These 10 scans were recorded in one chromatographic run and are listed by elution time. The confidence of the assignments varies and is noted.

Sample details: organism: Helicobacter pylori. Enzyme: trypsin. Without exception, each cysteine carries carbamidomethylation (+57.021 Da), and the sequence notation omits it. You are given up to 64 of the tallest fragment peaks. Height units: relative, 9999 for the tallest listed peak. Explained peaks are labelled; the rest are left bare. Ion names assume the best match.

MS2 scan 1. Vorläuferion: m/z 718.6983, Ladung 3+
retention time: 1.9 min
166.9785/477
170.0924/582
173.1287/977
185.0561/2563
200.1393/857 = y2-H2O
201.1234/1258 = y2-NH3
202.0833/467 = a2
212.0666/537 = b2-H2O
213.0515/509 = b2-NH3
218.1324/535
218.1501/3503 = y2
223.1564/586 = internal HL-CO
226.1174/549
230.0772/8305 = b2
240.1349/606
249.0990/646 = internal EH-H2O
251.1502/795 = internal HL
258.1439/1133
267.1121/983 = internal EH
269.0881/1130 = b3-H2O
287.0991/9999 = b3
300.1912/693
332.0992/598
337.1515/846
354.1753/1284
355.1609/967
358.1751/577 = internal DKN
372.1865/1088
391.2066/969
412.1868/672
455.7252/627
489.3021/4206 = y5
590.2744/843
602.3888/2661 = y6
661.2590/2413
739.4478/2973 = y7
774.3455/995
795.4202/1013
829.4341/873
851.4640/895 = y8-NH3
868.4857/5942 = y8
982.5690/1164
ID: DNGIGMDKNDLIEHLGTIAK
Confidence: high, 90%
Mass error: -2.6 ppm | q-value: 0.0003

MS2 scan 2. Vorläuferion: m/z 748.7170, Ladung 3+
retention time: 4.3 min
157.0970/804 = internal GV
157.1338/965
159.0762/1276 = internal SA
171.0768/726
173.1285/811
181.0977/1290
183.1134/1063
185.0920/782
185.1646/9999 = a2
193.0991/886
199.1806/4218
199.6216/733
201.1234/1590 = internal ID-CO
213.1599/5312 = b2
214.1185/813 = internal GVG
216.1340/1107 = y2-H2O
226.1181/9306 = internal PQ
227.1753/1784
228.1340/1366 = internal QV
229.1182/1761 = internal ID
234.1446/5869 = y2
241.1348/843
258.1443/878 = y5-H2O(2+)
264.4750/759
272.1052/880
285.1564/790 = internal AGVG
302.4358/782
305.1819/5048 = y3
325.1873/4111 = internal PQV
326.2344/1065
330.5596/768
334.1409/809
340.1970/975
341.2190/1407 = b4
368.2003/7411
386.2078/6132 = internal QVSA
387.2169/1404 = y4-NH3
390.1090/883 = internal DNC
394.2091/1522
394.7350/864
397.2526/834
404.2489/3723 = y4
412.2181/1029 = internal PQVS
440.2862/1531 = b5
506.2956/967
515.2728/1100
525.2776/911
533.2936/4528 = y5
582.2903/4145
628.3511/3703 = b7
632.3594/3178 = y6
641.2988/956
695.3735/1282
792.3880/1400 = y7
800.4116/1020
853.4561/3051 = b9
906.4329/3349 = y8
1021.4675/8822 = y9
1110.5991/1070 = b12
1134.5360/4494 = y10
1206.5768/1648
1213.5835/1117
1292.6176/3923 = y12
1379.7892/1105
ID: IVAGVGMPQVSAIDNCVEVASK
Confidence: very high, 99%
Mass error: +0.1 ppm | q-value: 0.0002

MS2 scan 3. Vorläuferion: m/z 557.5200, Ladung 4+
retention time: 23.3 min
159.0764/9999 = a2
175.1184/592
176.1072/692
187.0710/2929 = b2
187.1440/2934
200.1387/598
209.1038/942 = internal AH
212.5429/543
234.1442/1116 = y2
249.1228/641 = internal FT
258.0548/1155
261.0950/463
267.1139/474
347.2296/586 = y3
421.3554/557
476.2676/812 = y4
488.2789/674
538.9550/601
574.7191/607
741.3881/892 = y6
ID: DAFTIAHEFGHM(+15.99)IHQELSK
Confidence: high, 90%
Mass error: -0.8 ppm | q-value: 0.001

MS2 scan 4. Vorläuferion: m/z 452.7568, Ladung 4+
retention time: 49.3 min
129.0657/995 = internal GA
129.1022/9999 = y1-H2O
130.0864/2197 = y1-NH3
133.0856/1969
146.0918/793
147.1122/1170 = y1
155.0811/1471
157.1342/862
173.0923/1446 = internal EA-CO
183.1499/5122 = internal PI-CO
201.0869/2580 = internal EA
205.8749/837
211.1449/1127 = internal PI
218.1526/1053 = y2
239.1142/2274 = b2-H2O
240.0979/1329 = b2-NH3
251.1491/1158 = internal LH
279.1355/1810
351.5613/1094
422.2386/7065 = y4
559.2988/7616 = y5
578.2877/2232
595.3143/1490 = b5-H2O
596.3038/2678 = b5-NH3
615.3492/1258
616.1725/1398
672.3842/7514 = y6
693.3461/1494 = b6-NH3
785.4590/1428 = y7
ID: QQLKDPIEAILHFGAK
Confidence: high, 90%
Mass error: -0.6 ppm | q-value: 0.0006

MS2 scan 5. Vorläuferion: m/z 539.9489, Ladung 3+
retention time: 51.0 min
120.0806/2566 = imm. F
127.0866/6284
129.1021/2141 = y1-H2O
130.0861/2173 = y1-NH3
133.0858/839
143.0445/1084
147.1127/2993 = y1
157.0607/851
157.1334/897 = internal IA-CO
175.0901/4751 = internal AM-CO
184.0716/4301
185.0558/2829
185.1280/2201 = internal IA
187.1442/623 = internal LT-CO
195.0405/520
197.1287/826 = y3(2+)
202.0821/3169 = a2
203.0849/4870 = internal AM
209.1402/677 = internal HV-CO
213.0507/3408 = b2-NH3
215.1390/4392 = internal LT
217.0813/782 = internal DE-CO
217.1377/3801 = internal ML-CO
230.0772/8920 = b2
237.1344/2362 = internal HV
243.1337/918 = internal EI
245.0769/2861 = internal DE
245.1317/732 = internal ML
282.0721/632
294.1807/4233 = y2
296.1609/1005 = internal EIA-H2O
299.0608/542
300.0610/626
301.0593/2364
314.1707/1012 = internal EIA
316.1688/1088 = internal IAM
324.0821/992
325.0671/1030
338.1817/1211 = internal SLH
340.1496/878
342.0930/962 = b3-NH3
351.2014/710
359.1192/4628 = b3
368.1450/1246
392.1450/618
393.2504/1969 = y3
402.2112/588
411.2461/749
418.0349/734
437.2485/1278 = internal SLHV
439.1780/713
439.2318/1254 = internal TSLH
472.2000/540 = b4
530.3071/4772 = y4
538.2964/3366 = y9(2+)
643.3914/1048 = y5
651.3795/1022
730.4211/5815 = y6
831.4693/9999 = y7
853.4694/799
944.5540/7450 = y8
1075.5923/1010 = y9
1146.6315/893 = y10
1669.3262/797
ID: NDEIAMLTSLHVFK
Confidence: very high, 99%
Mass error: +1.0 ppm | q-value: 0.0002

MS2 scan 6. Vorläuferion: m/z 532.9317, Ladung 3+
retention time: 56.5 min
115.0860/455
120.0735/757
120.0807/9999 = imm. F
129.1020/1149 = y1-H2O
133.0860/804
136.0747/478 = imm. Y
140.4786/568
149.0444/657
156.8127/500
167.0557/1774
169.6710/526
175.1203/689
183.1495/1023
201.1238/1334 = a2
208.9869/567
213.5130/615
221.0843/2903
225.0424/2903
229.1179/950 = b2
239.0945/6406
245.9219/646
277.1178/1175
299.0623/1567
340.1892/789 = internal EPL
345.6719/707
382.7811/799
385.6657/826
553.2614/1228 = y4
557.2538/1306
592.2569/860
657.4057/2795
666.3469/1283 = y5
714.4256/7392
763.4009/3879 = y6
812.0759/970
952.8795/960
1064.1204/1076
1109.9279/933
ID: IDLSEFEPLENYK
Confidence: high, 90%
Mass error: +0.9 ppm | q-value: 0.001

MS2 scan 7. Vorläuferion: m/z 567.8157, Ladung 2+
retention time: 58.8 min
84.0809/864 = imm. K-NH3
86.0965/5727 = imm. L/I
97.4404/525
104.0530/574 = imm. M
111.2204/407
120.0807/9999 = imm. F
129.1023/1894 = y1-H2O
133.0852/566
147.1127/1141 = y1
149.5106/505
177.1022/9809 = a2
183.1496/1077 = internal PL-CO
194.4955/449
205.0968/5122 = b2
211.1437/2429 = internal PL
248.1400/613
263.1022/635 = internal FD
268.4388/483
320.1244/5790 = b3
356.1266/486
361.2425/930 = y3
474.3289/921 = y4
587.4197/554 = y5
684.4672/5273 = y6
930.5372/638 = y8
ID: GFDMPLLTLK
Confidence: very high, 99%
Mass error: +1.2 ppm | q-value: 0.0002

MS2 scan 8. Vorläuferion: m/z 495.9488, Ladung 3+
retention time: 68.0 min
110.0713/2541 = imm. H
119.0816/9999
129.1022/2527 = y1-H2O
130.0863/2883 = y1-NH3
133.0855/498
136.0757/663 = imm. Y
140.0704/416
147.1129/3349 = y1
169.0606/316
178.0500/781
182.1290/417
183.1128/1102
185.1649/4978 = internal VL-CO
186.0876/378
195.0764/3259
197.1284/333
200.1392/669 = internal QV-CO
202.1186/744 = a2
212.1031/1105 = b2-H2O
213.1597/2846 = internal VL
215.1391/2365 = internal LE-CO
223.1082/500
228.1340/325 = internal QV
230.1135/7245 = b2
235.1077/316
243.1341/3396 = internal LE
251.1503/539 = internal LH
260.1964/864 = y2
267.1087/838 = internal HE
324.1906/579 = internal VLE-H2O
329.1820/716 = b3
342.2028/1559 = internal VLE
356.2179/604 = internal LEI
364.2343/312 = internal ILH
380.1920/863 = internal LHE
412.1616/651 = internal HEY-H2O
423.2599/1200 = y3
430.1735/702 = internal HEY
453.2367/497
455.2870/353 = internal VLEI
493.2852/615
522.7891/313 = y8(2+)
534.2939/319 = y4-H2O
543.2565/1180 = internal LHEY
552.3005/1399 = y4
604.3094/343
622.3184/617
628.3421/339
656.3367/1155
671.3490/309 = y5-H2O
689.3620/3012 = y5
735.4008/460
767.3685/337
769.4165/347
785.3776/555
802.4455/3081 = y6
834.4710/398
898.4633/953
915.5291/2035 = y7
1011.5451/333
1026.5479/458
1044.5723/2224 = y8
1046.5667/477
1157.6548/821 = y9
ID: TQVLEILHEYLK
Confidence: very high, 99%
Mass error: +0.5 ppm | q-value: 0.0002

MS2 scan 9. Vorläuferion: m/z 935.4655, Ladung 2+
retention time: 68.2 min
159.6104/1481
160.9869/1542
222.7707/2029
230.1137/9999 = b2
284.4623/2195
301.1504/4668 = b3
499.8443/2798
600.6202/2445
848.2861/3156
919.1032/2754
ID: TQALFDIYDTLNVNDK
Confidence: low, 60%

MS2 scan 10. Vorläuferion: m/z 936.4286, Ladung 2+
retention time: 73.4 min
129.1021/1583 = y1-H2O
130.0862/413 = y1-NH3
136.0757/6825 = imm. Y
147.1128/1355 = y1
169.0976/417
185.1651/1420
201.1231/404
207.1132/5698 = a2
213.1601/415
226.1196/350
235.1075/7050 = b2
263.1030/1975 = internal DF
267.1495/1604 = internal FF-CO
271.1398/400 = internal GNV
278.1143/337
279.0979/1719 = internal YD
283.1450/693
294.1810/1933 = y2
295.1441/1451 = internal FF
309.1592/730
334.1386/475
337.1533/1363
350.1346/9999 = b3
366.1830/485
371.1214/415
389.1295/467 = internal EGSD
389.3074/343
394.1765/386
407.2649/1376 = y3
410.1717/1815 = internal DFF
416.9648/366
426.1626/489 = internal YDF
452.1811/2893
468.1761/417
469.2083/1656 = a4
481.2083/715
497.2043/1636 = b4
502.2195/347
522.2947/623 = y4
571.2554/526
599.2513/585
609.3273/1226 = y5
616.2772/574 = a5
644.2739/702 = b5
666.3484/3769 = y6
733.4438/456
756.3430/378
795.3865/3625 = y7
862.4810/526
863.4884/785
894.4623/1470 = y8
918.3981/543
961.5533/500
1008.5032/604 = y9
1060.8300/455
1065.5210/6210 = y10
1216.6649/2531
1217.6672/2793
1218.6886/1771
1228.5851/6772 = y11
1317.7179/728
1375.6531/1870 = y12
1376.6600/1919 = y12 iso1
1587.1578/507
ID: AYDFFYGNVEGSDIFK
Confidence: very high, 99%
Mass error: +0.7 ppm | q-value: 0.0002
Looks chimeric with: LVITNLHAGLGANNVTPASVEIIFNAR (3+), giving b2 213.16, y6 733.44, y7 862.48, y8 961.55, y11 1216.66, y12 1317.72